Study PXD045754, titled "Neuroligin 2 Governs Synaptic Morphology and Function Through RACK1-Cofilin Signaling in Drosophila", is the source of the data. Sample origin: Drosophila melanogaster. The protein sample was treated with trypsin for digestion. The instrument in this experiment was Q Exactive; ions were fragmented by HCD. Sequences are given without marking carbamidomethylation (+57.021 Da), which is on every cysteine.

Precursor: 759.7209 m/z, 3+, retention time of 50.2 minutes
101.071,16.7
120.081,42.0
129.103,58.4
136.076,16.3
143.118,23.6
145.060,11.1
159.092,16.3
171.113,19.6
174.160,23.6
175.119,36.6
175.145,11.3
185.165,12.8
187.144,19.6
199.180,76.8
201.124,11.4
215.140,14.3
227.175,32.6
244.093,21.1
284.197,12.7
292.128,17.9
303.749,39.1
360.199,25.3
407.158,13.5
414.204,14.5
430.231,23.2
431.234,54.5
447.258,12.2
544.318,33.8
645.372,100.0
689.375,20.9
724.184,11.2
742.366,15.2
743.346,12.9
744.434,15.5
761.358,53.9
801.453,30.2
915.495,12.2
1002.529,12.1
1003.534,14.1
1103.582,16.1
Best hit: LISGFDQQDGLTSNGVTLAGQR
Reliability: very strong, 99%
PTMs: none
Formula: C96H157N29O35
Calculated monoisotopic mass: 2276.1397 Da
Precursor mass error: +0.5 ppm
Explained intensity: 67%
Bonds covered: 11 of 21
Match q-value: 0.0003
From protein: Profilin (chic, P25843)
Precursor neutral mass: 2276.141 Da
Assigned peaks: 175.119 (y1+) | 360.199 (y3+) | 431.234 (y4+) | 544.318 (y5+) | 645.372 (y6+) | 744.434 (y7+) | 801.453 (y8+) | 915.495 (y9+) | 1002.529 (y10+) | 1103.582 (y11+) | 227.175 (b2+) | 414.204 (y4-NH3+) | 199.180 (a2+) | 143.118 (internal-GL-CO) | 145.060 (internal-SG) | 171.113 (internal-GL) | 187.144 (internal-LT-CO) | 201.124 (internal-IS) | 215.140 (internal-LT) | 244.093 (internal-DQ) | 292.128 (internal-SGF) | 407.158 (internal-SGFD) | 101.071 (immonium Q) | 120.081 (immonium F) | 1003.534 (y10+ M+1)